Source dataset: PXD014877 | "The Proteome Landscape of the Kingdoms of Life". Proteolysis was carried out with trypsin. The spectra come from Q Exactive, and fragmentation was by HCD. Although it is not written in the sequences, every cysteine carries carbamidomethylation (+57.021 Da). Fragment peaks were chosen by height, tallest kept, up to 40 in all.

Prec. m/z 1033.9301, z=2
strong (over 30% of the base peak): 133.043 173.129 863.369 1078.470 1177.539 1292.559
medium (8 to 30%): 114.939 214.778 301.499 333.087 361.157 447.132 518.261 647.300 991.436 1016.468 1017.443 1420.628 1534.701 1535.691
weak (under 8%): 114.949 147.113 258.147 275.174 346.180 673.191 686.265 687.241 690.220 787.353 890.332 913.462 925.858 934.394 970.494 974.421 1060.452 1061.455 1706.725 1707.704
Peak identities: 147.11 y1; 275.17 y2; 518.26 y4; 647.30 y5; 863.37 y7; 991.44 y8; 1078.47 y9; 1177.54 y10; 1292.56 y11; 1420.63 y13; 1706.73 y16; 361.16 b3; 890.33 b9; 258.15 y2-NH3; 974.42 y8-NH3; 1060.45 y9-H2O; 1061.46 y9-NH3; 686.27 b7-H2O; 687.24 b7-NH3; 173.13 a2; 333.09 int. CGD; 447.13 int. CGDN; 133.04 C(cam) immonium
What it could be:
* SICGDNGADVSQSEENEQK [very high, 99%]
Modified residues: only the fixed ones
Theoretical neutral mass: 2065.8495 Da
Bond coverage: 11 of 18
Cleavage: one end was not made by the enzyme